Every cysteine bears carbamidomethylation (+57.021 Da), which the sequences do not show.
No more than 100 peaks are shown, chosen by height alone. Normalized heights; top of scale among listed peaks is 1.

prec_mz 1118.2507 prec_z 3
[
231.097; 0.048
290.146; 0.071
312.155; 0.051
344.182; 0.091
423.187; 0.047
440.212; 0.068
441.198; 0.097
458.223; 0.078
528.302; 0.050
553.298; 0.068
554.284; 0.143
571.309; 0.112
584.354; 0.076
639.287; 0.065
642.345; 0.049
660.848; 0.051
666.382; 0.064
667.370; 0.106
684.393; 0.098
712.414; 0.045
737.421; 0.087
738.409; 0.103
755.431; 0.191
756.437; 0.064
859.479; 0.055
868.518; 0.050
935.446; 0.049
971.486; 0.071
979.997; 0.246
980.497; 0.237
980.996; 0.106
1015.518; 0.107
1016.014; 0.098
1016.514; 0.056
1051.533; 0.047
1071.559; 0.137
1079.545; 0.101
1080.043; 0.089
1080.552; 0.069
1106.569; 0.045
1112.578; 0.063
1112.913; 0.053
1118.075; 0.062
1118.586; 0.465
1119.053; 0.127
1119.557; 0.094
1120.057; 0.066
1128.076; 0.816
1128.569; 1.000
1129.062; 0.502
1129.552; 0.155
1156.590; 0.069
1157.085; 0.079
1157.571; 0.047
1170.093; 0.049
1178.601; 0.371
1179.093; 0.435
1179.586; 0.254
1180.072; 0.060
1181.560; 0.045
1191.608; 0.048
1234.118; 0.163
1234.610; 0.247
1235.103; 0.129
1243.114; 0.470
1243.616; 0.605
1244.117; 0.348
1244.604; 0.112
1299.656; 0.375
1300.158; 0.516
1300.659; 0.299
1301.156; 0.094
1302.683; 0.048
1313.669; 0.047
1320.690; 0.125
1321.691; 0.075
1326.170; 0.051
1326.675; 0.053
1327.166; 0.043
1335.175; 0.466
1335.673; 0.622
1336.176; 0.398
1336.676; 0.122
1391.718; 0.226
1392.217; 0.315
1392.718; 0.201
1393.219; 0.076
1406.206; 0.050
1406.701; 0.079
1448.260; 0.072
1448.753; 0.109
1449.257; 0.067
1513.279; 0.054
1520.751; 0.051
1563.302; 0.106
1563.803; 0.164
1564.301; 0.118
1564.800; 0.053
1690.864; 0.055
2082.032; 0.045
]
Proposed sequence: QVTELLAIETPGAAPPELSDLTYLPTRGEDR (prob. 0.99)
Mass error: +3.1 ppm
Matched intensity: 83%
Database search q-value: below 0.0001
Precursor neutral mass: 3351.730 Da
Order not shown by the fragments: Q1-V2, T3-E4, G12-A13, P15-D20, L21-T22, Y23-E29, D30-R31
Peaks accounted for:
231.10,int(TE)
290.15,y2
312.16,b3-17
344.18,int(TEL)
440.21,b4-18
441.20,b4-17
458.22,b4
553.30,b5-18
554.28,b5-17
571.31,b5
660.85,y11^2+
666.38,b6-18
667.37,b6-17
684.39,b6
737.42,b7-18
738.41,b7-17
755.43,b7
756.44,b7 isotope
868.52,b8
971.49,y17-17^2+
980.00,y17^2+
980.50,y17^2+ isotope
981.00,y17^2+ 2nd isotope
1015.52,y18^2+
1016.01,y18^2+ isotope
1016.51,y18^2+ 2nd isotope
1079.55,y20^2+
1080.04,y20^2+ isotope
1080.55,y20^2+ 2nd isotope
1106.57,y9
1128.08,y21^2+
1128.57,y21^2+ isotope
1129.06,y21^2+ 2nd isotope
1178.60,y22^2+
1179.09,y22^2+ isotope
1179.59,y22^2+ 2nd isotope
1234.12,y23-18^2+
1234.61,y23-18^2+ isotope
1235.10,y23-18^2+ 2nd isotope
1243.11,y23^2+
1243.62,y23^2+ isotope
1244.12,y23^2+ 2nd isotope
1299.66,y24^2+
1300.16,y24^2+ isotope
1300.66,y24^2+ 2nd isotope
1301.16,y24^2+ 3rd isotope
1302.68,y11-18
1320.69,y11
1321.69,y11 isotope
1326.17,y25-18^2+
1326.68,y25-18^2+ isotope
1327.17,y25-18^2+ 2nd isotope
1335.18,y25^2+
1335.67,y25^2+ isotope
1336.18,y25^2+ 2nd isotope
1336.68,y25^2+ 3rd isotope
1391.72,y26^2+
1392.22,y26^2+ isotope
1392.72,y26^2+ 2nd isotope
1393.22,y26^2+ 3rd isotope
1448.26,y27^2+
1448.75,y27^2+ isotope
1449.26,y27^2+ 2nd isotope
1563.30,y29^2+
1563.80,y29^2+ isotope
1564.30,y29^2+ 2nd isotope
1564.80,y29^2+ 3rd isotope

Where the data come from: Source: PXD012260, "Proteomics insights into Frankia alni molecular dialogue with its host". Sample organism: Frankia alni ACN14a. Sample conditions: strain: ACN14a. Protease for the digest: trypsin. Measurements were performed with Q Exactive as the instrument.